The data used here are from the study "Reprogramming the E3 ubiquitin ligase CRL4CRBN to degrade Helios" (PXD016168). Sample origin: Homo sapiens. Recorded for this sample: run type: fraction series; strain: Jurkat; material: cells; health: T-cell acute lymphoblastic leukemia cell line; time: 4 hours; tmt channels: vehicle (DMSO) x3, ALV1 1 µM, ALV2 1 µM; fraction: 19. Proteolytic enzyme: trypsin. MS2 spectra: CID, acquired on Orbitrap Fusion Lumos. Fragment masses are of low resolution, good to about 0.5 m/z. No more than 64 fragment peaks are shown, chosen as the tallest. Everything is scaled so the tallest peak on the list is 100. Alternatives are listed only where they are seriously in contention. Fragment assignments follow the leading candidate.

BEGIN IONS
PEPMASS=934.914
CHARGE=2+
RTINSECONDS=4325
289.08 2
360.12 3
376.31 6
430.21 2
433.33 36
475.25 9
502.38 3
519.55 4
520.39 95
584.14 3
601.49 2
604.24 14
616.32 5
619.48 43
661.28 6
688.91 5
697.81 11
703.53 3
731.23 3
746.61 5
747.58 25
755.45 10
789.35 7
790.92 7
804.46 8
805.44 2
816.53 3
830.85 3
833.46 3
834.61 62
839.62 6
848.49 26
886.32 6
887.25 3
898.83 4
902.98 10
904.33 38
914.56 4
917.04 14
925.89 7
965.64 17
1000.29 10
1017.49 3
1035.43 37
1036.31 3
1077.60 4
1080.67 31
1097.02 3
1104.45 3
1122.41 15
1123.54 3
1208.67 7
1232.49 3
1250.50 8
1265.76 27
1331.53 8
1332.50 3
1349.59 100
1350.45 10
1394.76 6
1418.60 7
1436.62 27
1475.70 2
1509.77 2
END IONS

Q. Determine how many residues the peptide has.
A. 15 residues.

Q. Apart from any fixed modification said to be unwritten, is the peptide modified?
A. Yes. Mods: acetylation on the N-terminus and a TMT 6/10/11-plex tag on K15.

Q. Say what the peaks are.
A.
376.31 y1
433.33 y2
520.39 y3
619.48 y4
747.58 y5
834.61 y6
965.64 y7
1080.67 y8
1208.67 y9
1265.76 y10
1394.76 y11
697.81 y11 2+
1509.77 y12
755.45 y12 2+
790.92 y13 2+
848.49 y14 2+
289.08 b2
360.12 b3
475.25 b4
604.24 b5
661.28 b6
789.35 b7
904.33 b8
1035.43 b9
1122.41 b10
1250.50 b11
1349.59 b12
1436.62 b13
502.38 y3-H2O
601.49 y4-H2O
816.53 y6-H2O
886.32 b8-H2O
1017.49 b9-H2O
1104.45 b10-H2O
1232.49 b11-H2O
1331.53 b12-H2O
1418.60 b13-H2O
1475.70 b14-H2O
887.25 b8-H2O M+1
1036.31 b9 M+1
1123.54 b10 M+1
1350.45 b12 M+1

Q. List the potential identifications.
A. (ac)-MDADEGQDMSQVSGK(tmt) (0.99)